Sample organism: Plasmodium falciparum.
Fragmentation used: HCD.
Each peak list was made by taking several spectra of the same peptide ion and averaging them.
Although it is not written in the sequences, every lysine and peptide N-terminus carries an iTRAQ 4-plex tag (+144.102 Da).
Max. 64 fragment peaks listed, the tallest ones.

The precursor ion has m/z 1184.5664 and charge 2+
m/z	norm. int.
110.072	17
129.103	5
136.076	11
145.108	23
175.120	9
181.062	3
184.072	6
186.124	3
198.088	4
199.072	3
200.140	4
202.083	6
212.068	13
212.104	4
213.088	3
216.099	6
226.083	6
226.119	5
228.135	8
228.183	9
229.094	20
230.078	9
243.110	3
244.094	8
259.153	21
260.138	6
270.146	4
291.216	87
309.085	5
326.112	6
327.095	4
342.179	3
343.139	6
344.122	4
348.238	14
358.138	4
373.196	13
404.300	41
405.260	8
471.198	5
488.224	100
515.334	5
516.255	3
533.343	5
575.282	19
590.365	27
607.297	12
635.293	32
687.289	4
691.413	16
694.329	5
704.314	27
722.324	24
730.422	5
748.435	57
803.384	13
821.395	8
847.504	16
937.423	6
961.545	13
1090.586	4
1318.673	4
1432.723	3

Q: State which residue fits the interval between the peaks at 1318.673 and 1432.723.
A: They sit 114.050 apart, and that matches asparagine (N) (residue mass 114.043).

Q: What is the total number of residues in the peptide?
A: It has 19 residues.

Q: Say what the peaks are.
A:
488.224  b3
291.216  y1
748.435  y6
404.300  y2
635.293  b4
704.314  b5-H2O
590.365  y4
722.324  b5
145.108  intact tag
259.153  b1
229.094  internal NN
847.504  y7
691.413  y5
373.196  b2
803.384  b6-H2O
961.545  y8
607.297  a4
230.078  internal ND
244.094  internal NE
821.395  b6
216.099  internal GTG
202.083  internal ND-CO
226.083  internal NE-H2O
343.139  internal NNN
471.198  b3-NH3
694.329  a5
533.343  y3
515.334  y3-H2O
730.422  y6-H2O
1090.586  y9
344.122  internal DNN
198.088  internal GTG-H2O
358.138  internal NNE
1318.673  y11
1432.723  y12

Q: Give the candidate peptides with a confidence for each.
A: NNDFSVDNNNENVGTGEIK
Posterior probability: 99%

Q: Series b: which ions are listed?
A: b1, b2, b3, b4, b5 and b6.